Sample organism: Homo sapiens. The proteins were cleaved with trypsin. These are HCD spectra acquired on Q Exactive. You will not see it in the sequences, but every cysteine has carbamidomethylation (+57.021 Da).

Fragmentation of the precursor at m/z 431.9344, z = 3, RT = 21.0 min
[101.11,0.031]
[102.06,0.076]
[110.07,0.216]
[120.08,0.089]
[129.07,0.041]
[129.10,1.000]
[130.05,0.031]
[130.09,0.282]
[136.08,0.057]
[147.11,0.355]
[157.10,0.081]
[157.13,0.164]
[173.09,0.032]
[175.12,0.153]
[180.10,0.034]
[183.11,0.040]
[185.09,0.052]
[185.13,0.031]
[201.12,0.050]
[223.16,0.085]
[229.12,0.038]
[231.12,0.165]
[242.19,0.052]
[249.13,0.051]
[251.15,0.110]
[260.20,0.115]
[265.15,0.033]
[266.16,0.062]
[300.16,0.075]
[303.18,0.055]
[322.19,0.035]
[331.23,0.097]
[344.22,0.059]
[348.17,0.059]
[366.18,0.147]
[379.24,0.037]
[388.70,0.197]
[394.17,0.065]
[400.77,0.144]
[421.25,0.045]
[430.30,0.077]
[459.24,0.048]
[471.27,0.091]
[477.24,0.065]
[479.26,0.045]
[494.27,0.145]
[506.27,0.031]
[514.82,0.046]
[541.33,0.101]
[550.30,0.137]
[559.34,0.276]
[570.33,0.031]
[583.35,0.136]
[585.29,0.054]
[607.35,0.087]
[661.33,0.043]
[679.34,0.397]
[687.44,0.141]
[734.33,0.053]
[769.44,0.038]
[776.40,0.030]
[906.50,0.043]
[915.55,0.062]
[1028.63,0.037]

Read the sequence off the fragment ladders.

For precursor m/z 431.9344 and charge 3+: neutral mass 1292.781 Da.

y series, reading in from the C-terminus, initial value water plus a proton (19.018):
y1 147.11: +128.09 = K
y2 260.20: +113.09 = L/I
y3 331.23: +71.03 = A
y4 430.30: +99.07 = V
y5 559.34: +129.04 = E
y6 687.44: +128.10 = K
y8 915.55: +228.11 = a gap that could be D + L/I, or E + V, or M + P
y9 1028.63: +113.08 = L/I
The gap from the last y ion to the whole peptide (MH+) is 265.16, which corresponds to a gap that could be H + K

From the N-terminus, the b series, with one proton (1.007) as its origin:
b2 266.16: +265.15 = a gap that could be H + K
b3 379.24: +113.08 = L/I
b4 494.27: +115.03 = D
b5 607.35: +113.08 = L/I

Reading, N- to C-terminus: [265.15 Da]LDLKEVALK (unresolved stretches are given as masses). Any L could be I.

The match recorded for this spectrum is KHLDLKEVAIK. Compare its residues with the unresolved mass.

- KH: calculated 265.154, observed 265.15
Whole peptide: calculated 1292.782 Da, measured 1292.781.

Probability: 99%
Ions assigned: {"y1 +K": 147.11, "y2 +I": 260.20, "y3 +A": 331.23, "y4 +V": 430.30, "y5 +E": 559.34, "y6 +K": 687.44, "y6²⁺": 344.22, "y7²⁺ +L": 400.77, "y8 +D": 915.55, "y9 +L": 1028.63, "y9²⁺": 514.82, "y10²⁺ +H": 583.35, "b2 +KH": 266.16, "b3 +L": 379.24, "b4 +D": 494.27, "b5 +L": 607.35, "y1-H2O": 129.10, "y1-NH3": 130.09, "y2-H2O": 242.19, "y5-H2O": 541.33, "b2-NH3": 249.13, "b4-NH3": 477.24, "a1": 101.11, "int(EVA)": 300.16, "int(HLD)": 366.18, "int(HLDL)": 479.26, "imm(E)": 102.06, "imm(H)": 110.07}